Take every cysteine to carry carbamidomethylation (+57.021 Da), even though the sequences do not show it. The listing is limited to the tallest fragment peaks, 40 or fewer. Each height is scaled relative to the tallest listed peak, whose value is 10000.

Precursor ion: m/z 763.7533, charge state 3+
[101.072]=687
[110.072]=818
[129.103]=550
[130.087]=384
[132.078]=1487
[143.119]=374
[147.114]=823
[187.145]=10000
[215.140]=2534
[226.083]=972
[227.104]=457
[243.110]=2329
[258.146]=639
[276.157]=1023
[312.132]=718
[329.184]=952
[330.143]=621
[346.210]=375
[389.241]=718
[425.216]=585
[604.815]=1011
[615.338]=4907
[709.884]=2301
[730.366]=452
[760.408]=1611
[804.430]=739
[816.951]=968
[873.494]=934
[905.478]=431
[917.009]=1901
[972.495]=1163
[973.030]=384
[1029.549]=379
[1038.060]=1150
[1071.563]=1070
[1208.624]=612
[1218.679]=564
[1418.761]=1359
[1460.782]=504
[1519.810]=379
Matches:
1. TINQSLLTPLHVEIDPEIQ[+0.9840]K (99%)
Mods: deamidation on Q19; Intensity explained: 87%; Protein match: Keratin, type II cytoskeletal 4 (KRT4, P19013); Position in protein: 113-132; Taxon: Homo sapiens
Peak annotations:
[101.072]=687 [immonium Q]
[110.072]=818 [immonium H]
[129.103]=550 [y1-H2O]
[130.087]=384 [y1-NH3]
[132.078]=1487 [?]
[143.119]=374 [?]
[147.114]=823 [y1]
[187.145]=10000 [a2]
[215.140]=2534 [b2]
[226.083]=972 [?]
[227.104]=457 [int PE]
[243.110]=2329 [int NQ]
[258.146]=639 [y2-H2O]
[276.157]=1023 [y2]
[312.132]=718 [int NQS-H2O]
[329.184]=952 [b3]
[330.143]=621 [int NQS]
[346.210]=375 [?]
[389.241]=718 [y3]
[425.216]=585 [?]
[604.815]=1011 [y10 2+]
[615.338]=4907 [y5]
[709.884]=2301 [y12 2+]
[730.366]=452 [y6]
[760.408]=1611 [y13 2+]
[804.430]=739 [?]
[816.951]=968 [y14 2+]
[873.494]=934 [y15 2+]
[905.478]=431 [?]
[917.009]=1901 [y16 2+]
[972.495]=1163 [y8]
[973.030]=384 [?]
[1029.549]=379 [y18-NH3 2+]
[1038.060]=1150 [y18 2+]
[1071.563]=1070 [y9]
[1208.624]=612 [y10]
[1218.679]=564 [?]
[1418.761]=1359 [y12]
[1460.782]=504 [?]
[1519.810]=379 [y13]

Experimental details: The sample was taken from Homo sapiens. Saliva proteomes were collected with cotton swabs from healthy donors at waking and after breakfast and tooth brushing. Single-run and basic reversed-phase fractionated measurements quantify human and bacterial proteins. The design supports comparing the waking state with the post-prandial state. Experimental condition: material: saliva; clinical group: healthy; fraction: 3. The spectra were recorded with HCD fragmentation.